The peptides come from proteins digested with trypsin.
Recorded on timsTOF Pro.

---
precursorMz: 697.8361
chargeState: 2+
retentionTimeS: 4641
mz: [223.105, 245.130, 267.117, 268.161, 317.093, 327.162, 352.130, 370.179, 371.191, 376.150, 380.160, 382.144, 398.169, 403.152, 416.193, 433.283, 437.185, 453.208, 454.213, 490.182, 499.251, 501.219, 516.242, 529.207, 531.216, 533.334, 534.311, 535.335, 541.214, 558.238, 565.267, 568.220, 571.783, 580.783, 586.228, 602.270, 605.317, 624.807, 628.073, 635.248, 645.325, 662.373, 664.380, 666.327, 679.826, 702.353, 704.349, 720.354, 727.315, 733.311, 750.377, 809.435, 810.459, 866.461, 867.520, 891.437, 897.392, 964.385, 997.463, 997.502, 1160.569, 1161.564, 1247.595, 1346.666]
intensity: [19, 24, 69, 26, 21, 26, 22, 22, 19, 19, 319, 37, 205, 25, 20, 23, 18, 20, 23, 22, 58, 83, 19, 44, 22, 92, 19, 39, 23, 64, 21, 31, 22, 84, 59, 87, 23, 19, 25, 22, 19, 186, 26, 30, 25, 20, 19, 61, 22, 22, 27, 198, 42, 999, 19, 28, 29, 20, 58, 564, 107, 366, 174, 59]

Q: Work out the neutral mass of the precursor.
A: Multiplying (m/z − 1.00728) by 2 gives a neutral mass of 1393.658 Da.

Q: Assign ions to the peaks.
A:
- 533.334: y5
- 662.373: y6
- 809.435: y7
- 866.461: y8
- 997.502: y9
- 499.251: y9^2
- 1160.569: y10
- 580.783: y10^2
- 1247.595: y11
- 398.169: b3
- 529.207: b4
- 586.228: b5
- 733.311: b6
- 571.783: y10-H2O^2
- 380.160: b3-H2O
- 568.220: b5-H2O
- 370.179: a3
- 501.219: a4
- 558.238: a5
- 352.130: internal YMG
- 382.144: internal SYM

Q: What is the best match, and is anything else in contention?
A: FSYMGFETSVVK
Confidence in the match: confident, 99%

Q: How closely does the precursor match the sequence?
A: The mass error is -0.8 ppm, as the calculated m/z is 697.8367.

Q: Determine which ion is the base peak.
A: The ion y8 accounts for m/z 866.461: the last 8 residues (GFETSVVK), charge 1+.

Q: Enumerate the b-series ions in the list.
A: b3, b4, b5 and b6.